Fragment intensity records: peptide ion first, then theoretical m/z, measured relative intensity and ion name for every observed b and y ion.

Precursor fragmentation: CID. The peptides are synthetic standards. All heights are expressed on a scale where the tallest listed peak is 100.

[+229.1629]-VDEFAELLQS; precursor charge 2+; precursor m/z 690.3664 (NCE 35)
234.108:20 y2|329.239:7 b1|347.193:7 y3|460.277:17 y4
589.319:10 y5|660.356:13 y6|720.377:7 b4|791.414:13 b5
920.456:73 b6|1033.540:87 b7|1051.494:3 y9|1146.624:100 b8

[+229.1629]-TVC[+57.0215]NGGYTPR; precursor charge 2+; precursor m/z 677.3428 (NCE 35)
272.172:20 y2|331.218:45 b1|373.219:9 y3|382.688:1 y7^2+
430.286:30 b2|512.237:4 y9^2+|536.283:8 y4|590.317:27 b3
593.304:10 y5|650.326:42 y6|704.360:26 b4|761.381:18 b5
764.369:35 y7|818.403:68 b6|924.399:74 y8|981.466:71 b7
1023.468:74 y9|1082.514:100 b8|1179.567:21 b9

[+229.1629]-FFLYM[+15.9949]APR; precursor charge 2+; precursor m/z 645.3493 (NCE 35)
245.626:1 y4^2+|272.172:22 y2|327.157:19 y5^2+|343.209:46 y3
377.239:100 b1|457.234:4 y7^2+|490.244:18 y4|524.307:78 b2
637.391:85 b3|653.308:19 y5|766.392:32 y6|800.454:71 b4
913.460:62 y7|947.490:85 b5|1018.527:53 b6|1115.580:11 b7

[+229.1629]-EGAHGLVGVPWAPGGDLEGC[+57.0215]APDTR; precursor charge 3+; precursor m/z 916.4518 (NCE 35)
276.167:4 y2|312.669:6 b4^2+|341.180:13 b5^2+|359.213:5 b1
388.671:1 y7^2+|397.722:12 b6^2+|416.234:3 b2|447.256:14 b7^2+
475.766:56 b8^2+|487.271:11 b3|488.246:13 y4|509.735:3 y9^2+
525.301:4 b9^2+|559.283:7 y5|567.248:2 y10^2+|573.827:4 b10^2+
595.759:4 y11^2+|624.270:2 y12^2+|624.330:6 b4|672.796:35 y13^2+
681.352:6 b5|702.385:66 b12^2+|708.315:10 y14^2+|719.314:7 y6
750.912:2 b13^2+|776.336:18 y7|779.422:8 b14^2+|794.436:15 b6
807.933:12 b15^2+|849.881:78 y16^2+|865.447:21 b16^2+|893.504:20 b7
899.415:19 y17^2+|905.378:10 y8|921.989:3 b17^2+|927.926:4 y18^2+
950.526:8 b8|977.460:8 y19^2+|986.510:32 b18^2+|1015.021:6 b19^2+
1018.462:9 y9|1034.002:6 y20^2+|1049.594:100 b9|1095.036:13 b20^2+
1131.042:34 y22^2+|1133.489:7 y10|1146.647:5 b10|1179.081:3 b22^2+
1190.511:7 y11|1195.071:5 y24^2+|1236.594:21 b23^2+|1247.532:5 y12
1287.118:11 b24^2+|1332.726:5 b11|1344.585:90 y13|1403.763:21 b12
1415.622:14 y14|1601.701:4 y15|1698.754:38 y16|1854.844:2 y18

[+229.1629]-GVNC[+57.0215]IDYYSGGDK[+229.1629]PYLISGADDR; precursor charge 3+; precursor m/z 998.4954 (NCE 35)
290.146:4 y2|386.260:3 b2|500.303:2 b3|533.231:2 y5
620.263:6 y6|660.334:4 b4|732.406:13 y11^2+|733.348:100 y7
773.418:2 b5|789.920:3 y12^2+|818.431:3 y13^2+|846.941:9 y14^2+
888.445:35 b6|890.457:11 y15^2+|944.469:13 b13^2+|971.989:7 y16^2+
1009.495:2 y9|1051.508:9 b7|1074.527:6 b15^2+|1106.548:14 y10
1111.034:3 y18^2+|1131.069:14 b16^2+|1187.611:15 b17^2+|1214.571:5 b8
1231.127:4 b18^2+|1247.592:3 y20^2+|1259.638:1 b19^2+|1301.603:3 b9
1304.613:1 y21^2+|1352.670:23 b21^2+|1358.625:2 b10|1410.184:19 b22^2+
1415.646:1 b11|1463.806:3 y11|1530.673:37 b12|1779.907:1 y15

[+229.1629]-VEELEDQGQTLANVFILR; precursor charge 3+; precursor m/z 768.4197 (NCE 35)
288.203:20 y2|329.239:4 b1|401.287:41 y3|458.281:10 b2
473.298:12 y8^2+|523.821:14 y9^2+|548.355:69 y4|587.324:20 b3
616.362:16 y11^2+|647.424:35 y5|700.408:29 b4|737.904:37 y13^2+
761.467:29 y6|802.426:8 y14^2+|829.450:33 b5|832.504:100 y7
858.968:16 y15^2+|923.489:6 y16^2+|944.477:24 b6|945.588:51 y8
1046.636:29 y9|1072.536:29 b7|1129.557:8 b8|1174.694:4 y10
1231.716:6 y11|1257.616:12 b9|1358.664:2 b10|1542.785:4 b12

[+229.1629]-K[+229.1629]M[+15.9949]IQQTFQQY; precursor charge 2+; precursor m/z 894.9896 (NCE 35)
310.140:3 y2|438.198:2 y3|552.336:6 b5^2+|585.267:2 y4
587.428:7 b1|602.860:11 b6^2+|676.394:15 b7^2+|686.314:3 y5
734.464:2 b2|740.423:56 b8^2+|804.453:100 b9^2+|814.373:4 y6
847.548:6 b3|942.432:2 y7|975.606:9 b4|1103.665:10 b5
1202.551:1 y9|1204.712:8 b6|1351.781:12 b7|1479.839:7 b8

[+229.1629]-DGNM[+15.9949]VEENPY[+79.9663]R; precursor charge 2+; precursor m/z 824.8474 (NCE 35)
345.197:98 b1|402.219:8 b2|418.149:4 y2|515.201:64 y3
516.262:27 b3|629.244:100 y4|663.297:11 b4|758.287:38 y5
762.365:24 b5|887.329:19 y6|891.408:48 b6|986.398:21 y7
1020.451:66 b7|1133.433:10 y8|1134.494:67 b8|1231.546:2 b9
1247.476:3 y9|1304.498:71 y10|1474.576:11 b10

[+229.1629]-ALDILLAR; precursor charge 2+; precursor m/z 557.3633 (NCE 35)
175.119:9 y1|246.156:1 y2|301.207:8 b1|359.240:2 y3
414.291:5 b2|472.324:3 y4|529.318:100 b3|585.408:98 y5
642.402:19 b4|700.435:8 y6|755.486:36 b5|813.519:12 y7
868.570:22 b6|939.608:17 b7